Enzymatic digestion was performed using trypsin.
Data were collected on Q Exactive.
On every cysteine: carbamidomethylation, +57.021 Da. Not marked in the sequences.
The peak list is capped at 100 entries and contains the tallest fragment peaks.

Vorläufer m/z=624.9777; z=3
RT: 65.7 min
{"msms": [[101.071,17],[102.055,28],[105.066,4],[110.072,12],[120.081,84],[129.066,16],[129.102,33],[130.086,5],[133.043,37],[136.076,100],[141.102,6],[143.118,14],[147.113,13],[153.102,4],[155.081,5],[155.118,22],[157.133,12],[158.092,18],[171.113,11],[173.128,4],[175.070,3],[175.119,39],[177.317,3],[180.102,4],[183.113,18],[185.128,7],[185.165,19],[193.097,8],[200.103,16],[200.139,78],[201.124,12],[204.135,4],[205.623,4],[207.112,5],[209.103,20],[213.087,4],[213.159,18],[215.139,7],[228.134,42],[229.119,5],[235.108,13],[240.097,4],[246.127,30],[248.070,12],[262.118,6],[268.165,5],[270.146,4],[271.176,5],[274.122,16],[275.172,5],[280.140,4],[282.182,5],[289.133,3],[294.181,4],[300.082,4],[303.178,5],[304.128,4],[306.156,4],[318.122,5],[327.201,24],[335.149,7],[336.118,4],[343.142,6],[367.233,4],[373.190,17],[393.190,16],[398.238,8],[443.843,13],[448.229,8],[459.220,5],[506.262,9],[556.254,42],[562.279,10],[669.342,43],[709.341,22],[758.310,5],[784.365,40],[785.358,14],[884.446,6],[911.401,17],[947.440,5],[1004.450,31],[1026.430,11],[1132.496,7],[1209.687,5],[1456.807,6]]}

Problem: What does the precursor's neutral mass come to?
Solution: Subtract 1.00728 from the m/z and multiply the result by 3: 1871.911 Da.

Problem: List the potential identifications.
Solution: NIVALTEQGYDLYSMR, high, 99%

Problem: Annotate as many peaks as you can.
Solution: 101.071 imm. Q, 102.055 imm. E, 136.076 imm. Y, 158.092 y1-NH3, 175.119 y1, 200.139 a2, 228.134 b2, 289.133 y2-NH3, 306.156 y2, 327.201 b3, 336.118 internal GYD, 393.190 y3, 398.238 b4, 556.254 y4, 669.342 y5, 784.365 y6, 1004.450 y8, 1132.496 y9